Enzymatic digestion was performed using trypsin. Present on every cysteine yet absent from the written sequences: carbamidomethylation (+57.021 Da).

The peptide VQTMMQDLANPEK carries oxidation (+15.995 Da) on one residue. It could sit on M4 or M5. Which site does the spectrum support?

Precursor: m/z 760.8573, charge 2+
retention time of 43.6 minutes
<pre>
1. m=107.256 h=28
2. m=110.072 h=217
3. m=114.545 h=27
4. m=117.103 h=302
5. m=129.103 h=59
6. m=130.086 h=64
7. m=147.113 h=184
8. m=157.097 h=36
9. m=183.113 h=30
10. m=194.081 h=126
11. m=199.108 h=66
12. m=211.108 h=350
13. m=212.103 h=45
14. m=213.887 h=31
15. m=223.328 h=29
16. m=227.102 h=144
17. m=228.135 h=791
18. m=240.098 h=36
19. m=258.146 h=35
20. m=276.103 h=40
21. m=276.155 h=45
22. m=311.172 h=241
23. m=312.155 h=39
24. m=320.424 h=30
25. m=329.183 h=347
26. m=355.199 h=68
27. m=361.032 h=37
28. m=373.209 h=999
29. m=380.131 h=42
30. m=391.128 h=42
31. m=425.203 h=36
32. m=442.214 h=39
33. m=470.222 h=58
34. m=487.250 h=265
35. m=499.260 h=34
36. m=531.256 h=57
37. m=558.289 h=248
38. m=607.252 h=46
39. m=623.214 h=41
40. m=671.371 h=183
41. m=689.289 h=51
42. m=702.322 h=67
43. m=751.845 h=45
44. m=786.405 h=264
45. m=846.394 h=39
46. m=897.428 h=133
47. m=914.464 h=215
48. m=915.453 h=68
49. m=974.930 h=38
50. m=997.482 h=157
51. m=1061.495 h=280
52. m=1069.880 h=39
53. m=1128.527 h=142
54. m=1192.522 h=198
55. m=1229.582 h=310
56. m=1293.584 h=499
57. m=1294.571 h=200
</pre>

VQTMM[Oxidation]QDLANPEK, modified at M5. ion(s): y9²⁺ at 531.256 and y9 at 1061.495 | fits: M5 | does not fit: M4.

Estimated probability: 0.99
Peak annotations: 129.103 [y1-H2O]; 130.086 [y1-NH3]; 147.113 [y1]; 199.108 [internal PE-CO]; 211.108 [b2-NH3]; 212.103 [internal NP]; 227.102 [internal PE]; 228.135 [b2]; 258.146 [y2-H2O]; 276.103 [internal M[Oxidation]Q]; 276.155 [y2]; 311.172 [b3-H2O]; 312.155 [b3-NH3]; 329.183 [b3]; 355.199 [y3-H2O]; 373.209 [y3]; 380.131 [internal TMM[Oxidation]]; 391.128 [internal M[Oxidation]QD]; 442.214 [b4-H2O]; 470.222 [y4-NH3]; 487.250 [y4]; 531.256 [y9²⁺]; 558.289 [y5]; 607.252 [b5]; 671.371 [y6]; 702.322 [y12-H2O²⁺]; 751.845 [precursor-H2O²⁺]; 786.405 [y7]; 897.428 [y8-NH3]; 914.464 [y8]; 1061.495 [y9]; 1192.522 [y10]; 1229.582 [y11-CH4SO]; 1293.584 [y11]